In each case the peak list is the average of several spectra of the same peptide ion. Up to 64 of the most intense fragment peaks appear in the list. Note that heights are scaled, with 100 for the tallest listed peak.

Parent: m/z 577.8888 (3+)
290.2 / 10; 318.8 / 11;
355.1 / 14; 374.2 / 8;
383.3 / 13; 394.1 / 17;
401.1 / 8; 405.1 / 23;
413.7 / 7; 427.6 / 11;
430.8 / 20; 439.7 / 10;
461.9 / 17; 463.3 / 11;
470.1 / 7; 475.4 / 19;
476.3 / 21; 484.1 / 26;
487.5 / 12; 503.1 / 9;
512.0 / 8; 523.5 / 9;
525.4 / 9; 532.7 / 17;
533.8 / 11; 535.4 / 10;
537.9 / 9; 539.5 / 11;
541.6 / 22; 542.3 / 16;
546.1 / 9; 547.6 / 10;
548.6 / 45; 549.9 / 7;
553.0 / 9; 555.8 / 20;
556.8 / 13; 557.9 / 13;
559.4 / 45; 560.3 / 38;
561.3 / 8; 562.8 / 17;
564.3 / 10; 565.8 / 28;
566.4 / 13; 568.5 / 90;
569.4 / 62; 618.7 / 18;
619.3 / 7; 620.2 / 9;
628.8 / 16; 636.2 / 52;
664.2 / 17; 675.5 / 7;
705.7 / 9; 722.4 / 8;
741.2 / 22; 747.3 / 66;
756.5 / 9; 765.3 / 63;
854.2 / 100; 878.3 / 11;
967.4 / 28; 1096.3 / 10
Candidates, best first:
- E[Glu->pyro-Glu]C[Carbamidomethyl]C[Carbamidomethyl]HGDLLEC[Carbamidomethyl]ADDR (confidence 99%)
Mods: cyclisation to pyroglutamate on E1, carbamidomethylation on C2, carbamidomethylation on C3 and carbamidomethylation on C10 | Formula: C66H102N22O27S3 | Protein: Albumin (Alb, P02770) | Species: Rattus norvegicus
Ions assigned:
290.2	y2
318.8	y5^2+
383.3	y6^2+
405.1	y3
427.6	b7^2+
439.7	y7^2+
475.4	b8-18^2+
476.3	y4
484.1	b8^2+
548.6	b9^2+
619.3	y5-17
628.8	b10^2+
636.2	y5
664.2	b11^2+
741.2	b6
747.3	y6-18
765.3	y6
854.2	b7
878.3	y7
967.4	b8
1096.3	b9

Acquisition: The sample originates from Rattus norvegicus. Fragmentation was done with CID. Fragments were measured at unit resolution, so match them within 0.5 m/z.